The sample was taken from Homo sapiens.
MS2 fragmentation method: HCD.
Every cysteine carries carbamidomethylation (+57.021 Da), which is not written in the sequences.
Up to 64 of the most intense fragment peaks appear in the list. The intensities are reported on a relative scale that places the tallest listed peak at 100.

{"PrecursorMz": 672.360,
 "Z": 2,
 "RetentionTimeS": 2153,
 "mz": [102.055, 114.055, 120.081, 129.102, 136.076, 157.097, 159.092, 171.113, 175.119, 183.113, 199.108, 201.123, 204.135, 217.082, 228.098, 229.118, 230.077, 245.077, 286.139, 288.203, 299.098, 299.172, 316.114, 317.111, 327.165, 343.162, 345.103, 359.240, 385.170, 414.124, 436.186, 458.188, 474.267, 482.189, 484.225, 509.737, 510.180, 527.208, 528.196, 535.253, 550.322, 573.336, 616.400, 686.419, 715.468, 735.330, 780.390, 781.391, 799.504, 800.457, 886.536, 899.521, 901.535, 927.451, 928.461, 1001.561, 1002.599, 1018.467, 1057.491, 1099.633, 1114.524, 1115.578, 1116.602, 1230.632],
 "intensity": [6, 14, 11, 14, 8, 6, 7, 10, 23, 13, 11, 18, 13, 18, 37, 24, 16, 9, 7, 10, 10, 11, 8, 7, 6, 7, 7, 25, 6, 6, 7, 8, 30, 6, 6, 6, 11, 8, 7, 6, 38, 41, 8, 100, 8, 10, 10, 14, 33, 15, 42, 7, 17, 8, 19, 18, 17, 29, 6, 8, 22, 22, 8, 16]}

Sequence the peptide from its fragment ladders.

Precursor neutral mass is 1342.705 Da (m/z 672.360, charge state 2+).

y fragments, read from the C-terminus, starting with one water and one proton (19.018):
y1 175.119: +156.101 = R
y2 288.203: +113.084 = L/I
y3 359.240: +71.037 = A
y4 474.267: +115.027 = D
y5 573.336: +99.069 = V
y6 686.419: +113.083 = L/I
y7 799.504: +113.085 = L/I
y8 886.536: +87.032 = S
y9 1001.561: +115.025 = D
y11 1230.632: +229.071 = a gap that could be D + N
What is left from the last y ion to MH+: 113.08 = L/I

Here is the b series, read from the N-terminus and starting from a proton (1.007):
b2 229.118: +228.111 = a gap that could be D + L/I, or E + V, or M + P
b3 343.162: +114.044 = N
b4 458.188: +115.026 = D

Joining the ladders at b 229.118 and y 1230.632: 115.03 = D

It matches LDNDSILVDAIR, which is 1342.709 Da by calculation. These steps cannot tell L from I.

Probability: 0.99
Peaks accounted for: 175.119: y1+, 201.123: a2+, 229.118: b2+, 230.077: int. DN, 286.139: int. VDA, 288.203: y2+, 299.098: int. NDS-H2O, 317.111: int. NDS, 343.162: b3+, 345.103: int. DND, 359.240: y3+, 458.188: b4+, 474.267: y4+, 527.208: b5-H2O+, 528.196: b5-NH3+, 573.336: y5+, 686.419: y6+, 799.504: y7+, 886.536: y8+, 1001.561: y9+, 1230.632: y11+